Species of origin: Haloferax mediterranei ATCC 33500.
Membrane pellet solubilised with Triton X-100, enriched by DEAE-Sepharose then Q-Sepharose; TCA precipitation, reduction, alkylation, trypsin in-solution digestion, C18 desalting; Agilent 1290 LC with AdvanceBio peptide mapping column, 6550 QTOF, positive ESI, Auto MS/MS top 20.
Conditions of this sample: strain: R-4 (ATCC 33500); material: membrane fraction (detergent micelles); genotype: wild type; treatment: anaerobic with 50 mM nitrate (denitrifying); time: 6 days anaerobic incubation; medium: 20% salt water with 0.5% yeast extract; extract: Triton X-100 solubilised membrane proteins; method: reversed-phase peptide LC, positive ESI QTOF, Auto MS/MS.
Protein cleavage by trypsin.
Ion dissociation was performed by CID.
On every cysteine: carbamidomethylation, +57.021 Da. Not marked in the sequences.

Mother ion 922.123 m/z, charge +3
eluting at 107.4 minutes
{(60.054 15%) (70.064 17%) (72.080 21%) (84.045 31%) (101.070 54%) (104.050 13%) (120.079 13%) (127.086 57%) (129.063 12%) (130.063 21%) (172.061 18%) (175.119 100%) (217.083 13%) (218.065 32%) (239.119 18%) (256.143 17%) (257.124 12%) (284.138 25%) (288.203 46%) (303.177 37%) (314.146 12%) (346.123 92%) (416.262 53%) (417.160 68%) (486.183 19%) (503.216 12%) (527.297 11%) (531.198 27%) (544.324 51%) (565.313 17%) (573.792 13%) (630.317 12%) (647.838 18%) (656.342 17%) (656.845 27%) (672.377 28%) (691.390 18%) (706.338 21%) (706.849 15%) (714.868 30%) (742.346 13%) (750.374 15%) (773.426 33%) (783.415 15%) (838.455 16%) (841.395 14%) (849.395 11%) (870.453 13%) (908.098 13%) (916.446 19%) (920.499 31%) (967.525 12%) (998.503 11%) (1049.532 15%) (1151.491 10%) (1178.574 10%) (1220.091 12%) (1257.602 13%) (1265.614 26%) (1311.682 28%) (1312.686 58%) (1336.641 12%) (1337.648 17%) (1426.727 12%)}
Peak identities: 175.119 -> y1, 288.203 -> y2, 416.262 -> y3, 544.324 -> y4, 672.377 -> y5, 773.426 -> y6, 920.499 -> y7, 1049.532 -> y8, 1178.574 -> y9, 1265.614 -> y10, 1336.641 -> y11, 284.138 -> b2, 565.313 -> b5, 783.415 -> b7, 870.453 -> b8, 998.503 -> b9, 1257.602 -> b11, 714.868 -> b12++, 750.374 -> b13++, 527.297 -> y4-NH3, 706.338 -> b12-NH3++, 849.395 -> b15-H2O++, 256.143 -> a2, 916.446 -> precursor-NH3+++, 217.083 -> SE internal, 257.124 -> QQ internal, 346.123 -> SEE internal, 417.160 -> ASEE internal, 70.064 -> immonium P, 84.045 -> immonium E-H2O, 101.070 -> immonium Q, 120.079 -> immonium F, 1337.648 -> y11 isotope
ID: WPPALFASQMQK(+43.01)ASEEFTQQQLR
Certainty: probable
Mods: carbamylation on K12
Chemical formula: C123H186N34O37S
Calculated mass: 2763.3439 Da
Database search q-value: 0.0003
Protein: Poly(3-hydroxyalkanoate) granule-associated 12 kDa protein (gap12, I3R9Z1)
Position in protein: 10-32
Organism: Haloferax mediterranei
Measured neutral mass: 2763.347 Da